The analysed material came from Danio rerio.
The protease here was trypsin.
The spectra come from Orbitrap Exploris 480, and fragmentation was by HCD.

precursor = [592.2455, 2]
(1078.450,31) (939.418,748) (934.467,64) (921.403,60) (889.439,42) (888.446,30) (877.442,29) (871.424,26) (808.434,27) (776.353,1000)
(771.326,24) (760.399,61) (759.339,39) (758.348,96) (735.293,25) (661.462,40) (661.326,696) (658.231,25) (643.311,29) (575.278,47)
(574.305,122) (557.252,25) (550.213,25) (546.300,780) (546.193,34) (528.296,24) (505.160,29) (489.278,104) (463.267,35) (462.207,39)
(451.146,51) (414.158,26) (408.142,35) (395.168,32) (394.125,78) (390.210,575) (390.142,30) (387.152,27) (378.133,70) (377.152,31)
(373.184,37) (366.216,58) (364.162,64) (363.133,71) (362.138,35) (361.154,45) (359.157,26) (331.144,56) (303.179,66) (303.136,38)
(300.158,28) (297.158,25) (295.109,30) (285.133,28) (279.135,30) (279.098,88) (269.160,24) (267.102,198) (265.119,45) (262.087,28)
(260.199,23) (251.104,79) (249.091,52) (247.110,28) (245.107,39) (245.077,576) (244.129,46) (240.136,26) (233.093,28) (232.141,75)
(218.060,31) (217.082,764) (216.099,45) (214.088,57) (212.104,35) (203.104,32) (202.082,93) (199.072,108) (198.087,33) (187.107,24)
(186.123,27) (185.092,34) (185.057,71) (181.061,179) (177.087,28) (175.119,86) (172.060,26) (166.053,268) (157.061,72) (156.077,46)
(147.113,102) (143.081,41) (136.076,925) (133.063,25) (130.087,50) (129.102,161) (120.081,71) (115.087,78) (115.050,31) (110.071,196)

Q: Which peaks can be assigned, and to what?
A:
175.119: y1 +R
232.141: y2 +G
303.179: y3 +A
390.210: y4 +S
489.278: y5 +V
546.300: y6 +G
661.326: y7 +D
776.353: y8 +D
939.418: y9 +Y
245.077: b2 +DE
408.142: b3 +Y
373.184: y4-NH3
643.311: y7-H2O
758.348: y8-H2O
921.403: y9-H2O
505.160: b4-H2O
217.082: a2
187.107: VS internal
198.087: SAG-H2O internal
216.099: SAG internal
244.129: GVS internal
251.104: YD-CO internal
279.098: YD internal
359.157: DGVS internal
387.152: DDGV internal
394.125: YDD internal
451.146: YDDG internal
136.076: immonium Y

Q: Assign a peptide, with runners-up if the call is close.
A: DEYDDGVSAGR
Probability: 99%

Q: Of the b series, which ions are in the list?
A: b2 and b3.